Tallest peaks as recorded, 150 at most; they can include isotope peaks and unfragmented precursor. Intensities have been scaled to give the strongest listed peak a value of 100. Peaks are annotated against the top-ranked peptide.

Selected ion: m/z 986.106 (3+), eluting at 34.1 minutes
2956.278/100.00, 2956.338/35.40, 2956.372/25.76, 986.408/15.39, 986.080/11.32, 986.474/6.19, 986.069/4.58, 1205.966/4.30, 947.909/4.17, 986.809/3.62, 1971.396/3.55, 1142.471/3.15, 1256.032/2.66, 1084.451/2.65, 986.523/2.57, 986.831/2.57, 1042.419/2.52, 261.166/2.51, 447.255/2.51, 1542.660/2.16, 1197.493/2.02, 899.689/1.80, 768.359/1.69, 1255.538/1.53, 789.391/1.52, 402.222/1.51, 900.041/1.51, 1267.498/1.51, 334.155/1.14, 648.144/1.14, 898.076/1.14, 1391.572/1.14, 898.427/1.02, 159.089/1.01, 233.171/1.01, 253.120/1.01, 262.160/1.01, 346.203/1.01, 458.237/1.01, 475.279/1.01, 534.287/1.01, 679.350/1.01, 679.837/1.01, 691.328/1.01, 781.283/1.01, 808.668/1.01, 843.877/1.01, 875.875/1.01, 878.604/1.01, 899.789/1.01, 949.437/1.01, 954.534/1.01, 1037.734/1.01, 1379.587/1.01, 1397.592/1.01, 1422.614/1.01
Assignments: 159.089: imm(W) | 458.237: y5-NH3 | 789.391: b6 | 875.875: y15++ | 947.909: y17++ | 949.437: b17-NH3++ | 1042.419: y9 | 1084.451: y20++ | 1197.493: y22-NH3++ | 1255.538: y23++ | 1256.032: y23++ iso1 | 1379.587: y12 | 1391.572: b25++ | 1397.592: b13-NH3 | 1542.660: y13 | 2956.278: p
Candidate: LFWVQDSGEGSHAYIHSC[Carbamidomethyl]DYEGGSVR (good, 90%)
Mods: carbamidomethylation on C18
Formula: C129H182N36O43S
Monoisotopic mass: 2955.2882 Da
Matched intensity: 45%
Cleavages seen: 8 of 25
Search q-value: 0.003
Taxon: Mus musculus
Measured neutral mass: 2955.296 Da

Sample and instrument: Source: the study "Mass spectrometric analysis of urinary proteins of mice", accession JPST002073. The origin of the sample is Mus musculus. Sample conditions: material: urine. Protease used: trypsin. Instrument used: TripleTOF 5600.